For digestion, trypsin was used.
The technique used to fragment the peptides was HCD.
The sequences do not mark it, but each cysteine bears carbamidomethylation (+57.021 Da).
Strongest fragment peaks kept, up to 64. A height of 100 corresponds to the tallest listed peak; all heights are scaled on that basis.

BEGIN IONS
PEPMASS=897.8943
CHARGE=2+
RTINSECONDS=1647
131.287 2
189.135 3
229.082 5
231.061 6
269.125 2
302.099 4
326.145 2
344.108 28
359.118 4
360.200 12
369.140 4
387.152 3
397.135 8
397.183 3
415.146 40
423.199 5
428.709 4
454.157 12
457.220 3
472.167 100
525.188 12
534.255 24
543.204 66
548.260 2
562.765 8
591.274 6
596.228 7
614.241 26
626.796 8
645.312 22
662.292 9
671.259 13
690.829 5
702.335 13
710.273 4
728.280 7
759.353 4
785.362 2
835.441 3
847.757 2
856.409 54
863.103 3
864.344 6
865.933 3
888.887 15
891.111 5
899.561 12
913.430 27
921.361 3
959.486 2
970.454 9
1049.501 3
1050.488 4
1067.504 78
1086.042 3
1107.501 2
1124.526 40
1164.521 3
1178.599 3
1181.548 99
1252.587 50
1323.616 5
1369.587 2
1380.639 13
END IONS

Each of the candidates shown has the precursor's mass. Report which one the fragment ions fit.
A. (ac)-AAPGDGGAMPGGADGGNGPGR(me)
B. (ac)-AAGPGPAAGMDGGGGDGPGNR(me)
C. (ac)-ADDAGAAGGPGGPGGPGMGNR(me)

C fits best.

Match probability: 0.99
Matched peaks: y1 (189.135), b2 (229.082), int. DD (231.061), int. GGPG (269.125), int. DDA (302.099), b3 (344.108), int. DDAG (359.118), y3 (360.200), a4 (387.152), b4-H2O (397.135), b4 (415.146), int. PGGPGG (423.199), b5-H2O (454.157), y10 2+ (457.220), b5 (472.167), b6-H2O (525.188), y12 2+ (534.255), b6 (543.204), y5 (548.260), y13 2+ (562.765), y14 2+ (591.274), b7-H2O (596.228), b7 (614.241), y15 2+ (626.796), y6 (645.312), b8 (671.259), y17 2+ (690.829), y7 (702.335), b9-H2O (710.273), b9 (728.280), y8 (759.353), y9 (856.409), b11-H2O (864.344), parent-H2O 2+ (888.887), y10 (913.430), b12-H2O (921.361), y11 (970.454), y12-NH3 (1050.488), y12 (1067.504), y13-NH3 (1107.501), y13 (1124.526), y14-NH3 (1164.521), y14 (1181.548), y15 (1252.587), y16 (1323.616), y17 (1380.639)